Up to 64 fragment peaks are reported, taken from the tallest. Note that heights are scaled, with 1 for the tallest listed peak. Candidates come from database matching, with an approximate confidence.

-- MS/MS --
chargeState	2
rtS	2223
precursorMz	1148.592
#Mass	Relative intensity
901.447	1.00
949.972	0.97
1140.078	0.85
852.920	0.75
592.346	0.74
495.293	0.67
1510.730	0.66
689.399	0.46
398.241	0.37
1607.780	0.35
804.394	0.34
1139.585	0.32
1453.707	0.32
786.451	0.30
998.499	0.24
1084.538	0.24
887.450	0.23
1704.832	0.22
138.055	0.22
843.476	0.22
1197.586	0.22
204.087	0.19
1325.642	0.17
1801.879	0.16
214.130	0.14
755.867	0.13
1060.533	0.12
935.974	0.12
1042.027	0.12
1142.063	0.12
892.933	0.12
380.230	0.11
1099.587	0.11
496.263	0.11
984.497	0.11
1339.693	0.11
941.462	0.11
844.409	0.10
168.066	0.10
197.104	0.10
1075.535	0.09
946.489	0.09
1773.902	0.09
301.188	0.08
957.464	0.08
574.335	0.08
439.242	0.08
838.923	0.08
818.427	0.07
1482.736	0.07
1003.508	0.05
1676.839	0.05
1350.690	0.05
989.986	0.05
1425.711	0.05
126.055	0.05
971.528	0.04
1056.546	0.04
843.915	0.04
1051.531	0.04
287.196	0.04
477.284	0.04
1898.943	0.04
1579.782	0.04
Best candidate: GRPQGPPQQGGHQQGPPPPPPGK [0.99]
PTMs: none
Formula: C100H154N34O29
Precursor neutral mass: 2295.169 Da
Residues whose order the peaks leave open: G1-R2, P3-Q4, P6-Q8, P21-G22
Assigned peaks:
197.10 b2-NH3
214.13 b2
301.19 y3
380.23 y4-H2O
398.24 y4
439.24 b4
495.29 y5
496.26 b5
592.35 y6
689.40 y7
755.87 b15^2
786.45 y8
804.39 b16^2
818.43 b8
843.48 y9
843.92 b17-H2O^2
844.41 b17-NH3^2
852.92 b17^2
892.93 b18-NH3^2
901.45 b18^2
941.46 b19-NH3^2
946.49 b9
949.97 b19^2
971.53 y10
989.99 b20-NH3^2
998.50 b20^2
1003.51 b10
1042.03 y21^2
1060.53 b11
1075.54 b22^2
1099.59 y11
1139.59 parent-H2O^2
1140.08 parent-NH3^2
1197.59 b12
1325.64 b13
1350.69 y14
1425.71 a14
1453.71 b14
1482.74 a15
1510.73 b15
1579.78 a16
1607.78 b16
1676.84 a17
1704.83 b17
1773.90 a18
1801.88 b18
1898.94 b19

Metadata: Sample from Homo sapiens. Sample conditions: material: stimulated saliva; extract: LysC and trypsin digest; method: nano-LC C18 reversed phase, Q Exactive HF, top12 DDA HCD. Proteins were proteolysed with trypsin. Spectra were acquired by HCD fragmentation.